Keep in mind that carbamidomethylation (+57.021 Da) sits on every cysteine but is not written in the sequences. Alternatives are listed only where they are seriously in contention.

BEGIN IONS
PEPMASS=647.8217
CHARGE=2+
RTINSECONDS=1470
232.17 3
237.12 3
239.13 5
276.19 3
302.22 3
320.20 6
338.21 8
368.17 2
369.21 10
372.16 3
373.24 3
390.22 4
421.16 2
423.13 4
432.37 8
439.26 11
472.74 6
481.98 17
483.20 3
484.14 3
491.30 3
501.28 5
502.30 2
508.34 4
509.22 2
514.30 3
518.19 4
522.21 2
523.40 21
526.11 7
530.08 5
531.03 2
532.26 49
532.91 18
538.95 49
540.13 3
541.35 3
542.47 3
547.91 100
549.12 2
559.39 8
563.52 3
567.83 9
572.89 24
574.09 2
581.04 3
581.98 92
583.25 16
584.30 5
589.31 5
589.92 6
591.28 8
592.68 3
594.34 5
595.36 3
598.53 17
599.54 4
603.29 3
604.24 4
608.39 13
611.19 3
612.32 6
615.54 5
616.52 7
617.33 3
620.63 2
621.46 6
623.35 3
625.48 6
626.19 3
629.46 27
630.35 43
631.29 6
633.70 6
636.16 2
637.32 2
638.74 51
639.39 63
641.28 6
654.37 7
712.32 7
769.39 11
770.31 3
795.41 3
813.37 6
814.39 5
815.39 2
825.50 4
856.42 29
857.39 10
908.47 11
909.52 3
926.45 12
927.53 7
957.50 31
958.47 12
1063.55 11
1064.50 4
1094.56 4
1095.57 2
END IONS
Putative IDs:
* VTHTSDATLHVN (very strong)
Mods: none; Calculated mass: 1293.6313 Da; Precursor error: -1.9 ppm; Bonds covered: 11 of 11; Protein's organism: Escherichia coli; Neutral mass: 1293.629 Da; Residues whose order the peaks leave open: none
Fragment annotation:
232.17	y2
320.20	b3-H2O
338.21	b3
369.21	y3
421.16	b4-H2O
439.26	b4
508.34	b5-H2O
532.26	b10^2
538.95	y10-H2O^2
547.91	y10^2
581.98	b11^2
583.25	y5
584.30	y5 isotope
598.53	y11^2
623.35	b6-H2O
638.74	prec-H2O^2
641.28	b6
654.37	y6
712.32	b7
769.39	y7
770.31	y7 isotope
795.41	b8-H2O
813.37	b8
856.42	y8
857.39	y8 isotope
908.47	b9-H2O
909.52	b9-H2O isotope
926.45	b9
927.53	b9 isotope
957.50	y9
958.47	y9 isotope
1063.55	b10
1064.50	b10 isotope
1094.56	y10
1095.57	y10 isotope

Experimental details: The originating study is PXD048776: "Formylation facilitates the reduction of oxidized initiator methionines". The specimen is from Escherichia coli. Sample details: method: C18 nanoLC, Orbitrap Fusion Lumos, positive mode, DDA CID. Proteolysis was carried out with trypsin. The data were collected using CID fragmentation. Fragment tolerance: 0.5 m/z.